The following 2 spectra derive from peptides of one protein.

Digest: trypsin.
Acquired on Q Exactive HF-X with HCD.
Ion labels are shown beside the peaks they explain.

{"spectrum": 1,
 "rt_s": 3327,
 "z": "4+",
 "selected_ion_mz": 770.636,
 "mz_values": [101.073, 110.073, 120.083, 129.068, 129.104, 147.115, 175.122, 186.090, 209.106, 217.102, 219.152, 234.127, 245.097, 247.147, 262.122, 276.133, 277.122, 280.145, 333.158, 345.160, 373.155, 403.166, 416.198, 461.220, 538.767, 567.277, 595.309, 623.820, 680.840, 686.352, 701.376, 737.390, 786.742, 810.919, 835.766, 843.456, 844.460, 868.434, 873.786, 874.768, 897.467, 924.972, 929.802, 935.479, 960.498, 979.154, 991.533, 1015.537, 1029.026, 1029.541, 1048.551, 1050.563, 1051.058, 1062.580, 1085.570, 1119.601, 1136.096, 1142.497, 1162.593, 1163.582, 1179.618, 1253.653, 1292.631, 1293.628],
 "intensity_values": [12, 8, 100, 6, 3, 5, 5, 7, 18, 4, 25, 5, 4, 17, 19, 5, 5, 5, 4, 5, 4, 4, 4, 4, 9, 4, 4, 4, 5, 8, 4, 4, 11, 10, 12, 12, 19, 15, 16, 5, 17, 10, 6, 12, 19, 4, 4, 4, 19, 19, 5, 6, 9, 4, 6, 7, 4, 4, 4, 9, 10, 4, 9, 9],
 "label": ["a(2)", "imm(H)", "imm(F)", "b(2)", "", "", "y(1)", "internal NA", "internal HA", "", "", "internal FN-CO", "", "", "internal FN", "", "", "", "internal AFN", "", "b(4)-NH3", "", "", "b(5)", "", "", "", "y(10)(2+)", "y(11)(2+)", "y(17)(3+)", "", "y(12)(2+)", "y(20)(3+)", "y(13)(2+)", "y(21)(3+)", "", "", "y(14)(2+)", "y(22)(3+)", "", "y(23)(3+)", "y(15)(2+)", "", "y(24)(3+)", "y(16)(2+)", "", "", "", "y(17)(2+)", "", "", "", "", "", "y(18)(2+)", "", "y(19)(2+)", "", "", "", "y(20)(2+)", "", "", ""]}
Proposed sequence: GAFNANFSTLHAIDFINNTNINETERR
Posterior probability: 0.90

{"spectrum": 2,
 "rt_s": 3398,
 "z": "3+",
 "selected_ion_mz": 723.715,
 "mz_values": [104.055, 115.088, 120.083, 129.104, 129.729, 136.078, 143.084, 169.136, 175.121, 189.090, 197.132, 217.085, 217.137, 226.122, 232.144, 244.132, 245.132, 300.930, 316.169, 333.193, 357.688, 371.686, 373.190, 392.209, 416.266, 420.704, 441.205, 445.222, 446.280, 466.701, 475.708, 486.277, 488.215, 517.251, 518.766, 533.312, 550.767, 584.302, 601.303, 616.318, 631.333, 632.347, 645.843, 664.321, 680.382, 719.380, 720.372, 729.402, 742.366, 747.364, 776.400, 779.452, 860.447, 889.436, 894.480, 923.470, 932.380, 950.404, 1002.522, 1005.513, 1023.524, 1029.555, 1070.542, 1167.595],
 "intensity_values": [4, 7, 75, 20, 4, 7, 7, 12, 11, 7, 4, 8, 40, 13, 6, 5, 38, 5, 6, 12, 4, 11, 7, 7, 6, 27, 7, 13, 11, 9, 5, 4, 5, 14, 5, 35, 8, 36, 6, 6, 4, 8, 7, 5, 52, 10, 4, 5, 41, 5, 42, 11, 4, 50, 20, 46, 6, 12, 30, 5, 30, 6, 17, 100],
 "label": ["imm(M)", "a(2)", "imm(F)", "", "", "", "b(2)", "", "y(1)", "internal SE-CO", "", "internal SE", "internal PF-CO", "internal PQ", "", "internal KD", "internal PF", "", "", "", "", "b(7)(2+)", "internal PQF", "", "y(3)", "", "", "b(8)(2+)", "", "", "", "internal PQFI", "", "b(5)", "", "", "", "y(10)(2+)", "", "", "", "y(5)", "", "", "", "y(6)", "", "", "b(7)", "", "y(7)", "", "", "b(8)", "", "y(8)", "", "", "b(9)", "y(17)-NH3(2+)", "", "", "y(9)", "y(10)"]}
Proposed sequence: AAMKDPQFIPFFGSSELQR
Posterior probability: 0.90

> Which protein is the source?
Protein DltD (dltD, A0A291KH91, Brochothrix thermosphacta).

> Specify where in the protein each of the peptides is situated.
AAMKDPQFIPFFGSSELQR (57-75), GAFNANFSTLHAIDFINNTNINETERR (140-166).

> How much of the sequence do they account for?
46 of the 414 residues, or 11%.